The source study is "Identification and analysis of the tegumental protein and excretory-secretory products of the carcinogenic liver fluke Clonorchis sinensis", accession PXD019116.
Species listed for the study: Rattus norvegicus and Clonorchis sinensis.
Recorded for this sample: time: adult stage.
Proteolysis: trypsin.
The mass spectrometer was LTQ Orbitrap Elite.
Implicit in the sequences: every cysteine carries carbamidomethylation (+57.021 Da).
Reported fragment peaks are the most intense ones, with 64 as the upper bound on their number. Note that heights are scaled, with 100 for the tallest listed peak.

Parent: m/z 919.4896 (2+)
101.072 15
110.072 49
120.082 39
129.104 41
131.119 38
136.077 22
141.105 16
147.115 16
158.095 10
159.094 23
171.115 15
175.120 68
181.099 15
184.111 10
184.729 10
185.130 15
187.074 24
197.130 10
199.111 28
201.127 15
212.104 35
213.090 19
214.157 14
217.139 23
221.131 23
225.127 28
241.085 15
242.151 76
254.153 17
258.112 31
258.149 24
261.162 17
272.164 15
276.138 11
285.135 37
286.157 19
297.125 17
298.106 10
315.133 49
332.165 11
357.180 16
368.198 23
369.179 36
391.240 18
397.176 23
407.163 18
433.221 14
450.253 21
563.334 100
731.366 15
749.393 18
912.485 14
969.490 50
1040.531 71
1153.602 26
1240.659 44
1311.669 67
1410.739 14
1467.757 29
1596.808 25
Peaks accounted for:
* 175.120 = y1
* 450.253 = y3
* 563.334 = y4
* 749.393 = y6
* 969.490 = y8
* 1040.531 = y9
* 1153.602 = y10
* 1311.669 = y12
* 1410.739 = y13
* 1467.757 = y14
* 1596.808 = y15
* 242.151 = b2
* 158.095 = y1-NH3
* 433.221 = y3-NH3
* 225.127 = b2-NH3
* 214.157 = a2
* 171.115 = internal VA
* 185.130 = internal LA
* 187.074 = internal EG
* 254.153 = internal ASL-H2O
* 258.149 = internal VAS
* 261.162 = internal IF
* 272.164 = internal ASL
* 276.138 = internal FQ
* 315.133 = internal QEG
* 357.180 = internal EGVA
* 101.072 = immonium Q
* 120.082 = immonium F
* 136.077 = immonium Y
Candidate: IQEGVASLAGYADIFQR
Match probability: 99%
Also possible: n/a
Molecular formula: C82H128N22O26 | Precursor mass error: +15.0 ppm | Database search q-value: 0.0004 | Observed mass: 1836.965 Da | Order not shown by the fragments: I1-Q2, A6-S7, G10-Y11, A12-D13, F15-Q16